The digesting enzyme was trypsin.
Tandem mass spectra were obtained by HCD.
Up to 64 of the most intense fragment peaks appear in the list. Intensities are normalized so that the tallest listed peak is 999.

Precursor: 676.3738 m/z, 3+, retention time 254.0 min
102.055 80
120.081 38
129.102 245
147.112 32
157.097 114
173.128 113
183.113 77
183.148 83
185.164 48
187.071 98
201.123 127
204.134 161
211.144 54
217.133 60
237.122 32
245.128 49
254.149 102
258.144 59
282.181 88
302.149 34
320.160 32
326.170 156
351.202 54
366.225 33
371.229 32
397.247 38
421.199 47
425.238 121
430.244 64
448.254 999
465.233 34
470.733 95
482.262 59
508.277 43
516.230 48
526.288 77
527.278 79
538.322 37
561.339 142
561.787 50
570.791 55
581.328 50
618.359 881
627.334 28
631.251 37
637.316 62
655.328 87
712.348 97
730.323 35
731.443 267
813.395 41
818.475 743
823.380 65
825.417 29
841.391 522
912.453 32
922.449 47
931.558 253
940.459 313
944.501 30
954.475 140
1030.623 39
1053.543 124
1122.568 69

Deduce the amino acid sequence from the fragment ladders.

Given a precursor m/z of 676.3738 and a charge of 3+, the neutral mass equals 2026.100 Da.

y series | from C-terminus | start H2O + H+ (19.018):
y1 147.112: +128.094 = K
y2 204.134: +57.022 = G
y3 351.202: +147.068 = F
y4 448.254: +97.052 = P
y5 561.339: +113.085 = L/I
y6 618.359: +57.020 = G
y7 731.443: +113.084 = L/I
y8 818.475: +87.032 = S
y9 931.558: +113.083 = L/I
y10 1030.623: +99.065 = V
Intact peptide (MH+) less the final y ion: 996.48 = an unassigned stretch

We read the b series from the N-terminus, starting from a proton (1.007):
b(n) 157.097: +156.090 = possibly R, or G + V
b(n) 254.149: +97.052 = P
b(n) 482.262: +228.113 = possibly D + L/I, or E + V, or M + P
b(n) 581.328: +99.066 = V

The complement of y 1030.623 lies 416.16 from b 581.328: an unassigned stretch

These steps get as far as [gap 156.090]P[gap 228.113]V[gap 416.16]VLSLGLPFGK, leaving the gaps open. Leu and Ile weigh the same, so both are written L.

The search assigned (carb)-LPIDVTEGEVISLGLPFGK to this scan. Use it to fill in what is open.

156.090 Da is (carb)-L, whose residues add up to 156.090.
228.113 Da is ID, whose residues add up to 228.111.
416.16 Da is TEGE, whose residues add up to 416.154.
Calculated mass 2026.099 Da; observed 2026.100 Da.

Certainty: highly likely
Peak assignments: 448.254 [y(4)]; 618.359 [y(6)]; 818.475 [y(8)]; 731.443 [y(7)]; 931.558 [y(9)]; 129.102 [a(1)]; 204.134 [y(2)]; 326.170 [internal-PID]; 561.339 [y(5)]; 201.123 [internal-VT]; 425.238 [internal-PIDV]; 157.097 [b(1)]; 173.128 [internal-VT-CO]; 254.149 [b(2)]; 187.071 [internal-EG]; 655.328 [internal-PIDVTE]; 183.148 [internal-PI-CO]; 102.055 [immonium E]; 526.288 [internal-PIDVT]; 183.113 [internal-VT-H2O]; 430.244 [y(4)-H2O]; 217.133 [internal-PF-CO]; 258.144 [internal-SLG]; 482.262 [b(4)]; 211.144 [internal-PI]; 351.202 [y(3)]; 581.328 [b(5)]; 245.128 [internal-PF]; 1030.623 [y(10)]; 120.081 [immonium F]; 302.149 [internal-PFG]; 366.225 [y(7)^2+]; 147.112 [y(1)]; 371.229 [internal-ISLG]